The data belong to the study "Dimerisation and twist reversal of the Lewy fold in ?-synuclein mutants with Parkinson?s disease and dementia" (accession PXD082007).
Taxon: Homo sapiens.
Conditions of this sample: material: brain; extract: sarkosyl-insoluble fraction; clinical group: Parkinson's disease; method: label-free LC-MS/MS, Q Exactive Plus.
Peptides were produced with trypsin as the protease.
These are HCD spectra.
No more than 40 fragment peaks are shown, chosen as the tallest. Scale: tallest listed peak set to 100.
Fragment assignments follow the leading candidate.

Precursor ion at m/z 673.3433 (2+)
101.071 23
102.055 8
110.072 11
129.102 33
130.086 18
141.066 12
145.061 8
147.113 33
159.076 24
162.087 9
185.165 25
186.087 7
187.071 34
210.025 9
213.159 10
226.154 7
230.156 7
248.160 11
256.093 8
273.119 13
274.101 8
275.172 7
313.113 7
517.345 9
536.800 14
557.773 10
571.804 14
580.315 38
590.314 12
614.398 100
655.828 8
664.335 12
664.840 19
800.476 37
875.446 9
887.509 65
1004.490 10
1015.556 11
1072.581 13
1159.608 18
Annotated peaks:
- 147.113: y1 +K
- 248.160: y2 +T
- 517.345: y4 +RL
- 614.398: y5 +P
- 800.476: y6 +W
- 887.509: y7 +S
- 1072.581: y9 +GQ
- 536.800: y9^2+
- 580.315: y10^2+ +S
- 187.071: b2 +GE
- 274.101: b3 +S
- 129.102: y1-18
- 130.086: y1-17
- 571.804: y10-17^2+
- 256.093: b3-18
- 313.113: b4-18
- 159.076: a2
- 664.335: precursor-18^2+
- 145.061: internal SG
- 186.087: internal GQ
- 273.119: internal SGQ
- 101.071: imm(Q)
- 102.055: imm(E)
- 664.840: precursor-18^2+ isotope
Proposed peptide: GESGQSWPRLTK
Probability correct: 99%
Modified residues: none
Molecular formula: C58H92N18O19
Theoretical neutral mass: 1344.6786 Da
Precursor error: -4.9 ppm
Matched intensity: 76%
Bond coverage: 8 of 11
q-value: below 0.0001
Source protein: Prostaglandin E synthase 3 (PTGES3, Q15185)
Protein positions: 80-91
Observed mass: 1344.672 Da